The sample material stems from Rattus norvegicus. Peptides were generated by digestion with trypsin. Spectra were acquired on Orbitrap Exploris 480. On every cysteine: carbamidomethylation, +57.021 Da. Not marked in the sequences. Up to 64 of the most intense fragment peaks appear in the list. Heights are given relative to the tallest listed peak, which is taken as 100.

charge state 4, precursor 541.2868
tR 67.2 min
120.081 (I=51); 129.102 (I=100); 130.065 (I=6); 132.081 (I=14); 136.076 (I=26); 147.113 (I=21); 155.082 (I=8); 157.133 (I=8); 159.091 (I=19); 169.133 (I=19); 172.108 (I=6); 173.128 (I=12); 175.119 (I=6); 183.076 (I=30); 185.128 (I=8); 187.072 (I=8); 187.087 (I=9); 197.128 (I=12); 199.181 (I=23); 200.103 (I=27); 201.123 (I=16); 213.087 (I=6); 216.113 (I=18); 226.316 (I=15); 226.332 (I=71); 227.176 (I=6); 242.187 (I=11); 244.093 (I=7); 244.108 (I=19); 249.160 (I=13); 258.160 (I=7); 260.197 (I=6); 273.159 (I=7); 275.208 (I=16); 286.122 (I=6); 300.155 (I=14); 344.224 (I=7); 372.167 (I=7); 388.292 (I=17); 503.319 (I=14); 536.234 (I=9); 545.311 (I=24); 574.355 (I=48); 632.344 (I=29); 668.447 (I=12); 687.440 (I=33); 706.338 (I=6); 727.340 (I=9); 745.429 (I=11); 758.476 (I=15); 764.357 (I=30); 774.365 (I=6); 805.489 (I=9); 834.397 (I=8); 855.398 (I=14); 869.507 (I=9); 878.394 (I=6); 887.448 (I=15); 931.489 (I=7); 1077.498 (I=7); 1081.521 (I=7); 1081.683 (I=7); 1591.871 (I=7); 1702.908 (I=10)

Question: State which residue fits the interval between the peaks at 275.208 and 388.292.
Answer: The difference is 113.084, which corresponds to leucine or isoleucine (L/I), residue mass 113.084.

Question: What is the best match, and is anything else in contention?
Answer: AQGWQGLKEYDQALADLKK - high

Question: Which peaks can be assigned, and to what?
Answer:
y(1)-H2O: 129.102
Imm-Y: 136.076
y(1): 147.113
Imm-W: 159.091
a(2): 172.108
b(2)-NH3: 183.076
b(2): 200.103
y(2): 275.208
internal-LAD: 300.155
y(6)++: 344.224
internal-QGW: 372.167
y(3): 388.292
y(4): 503.319
internal-KEYD: 536.234
y(5): 574.355
y(6): 687.440
y(7): 758.476
y(8)-NH3: 869.507
y(14): 1591.871
y(15)-NH3: 1702.908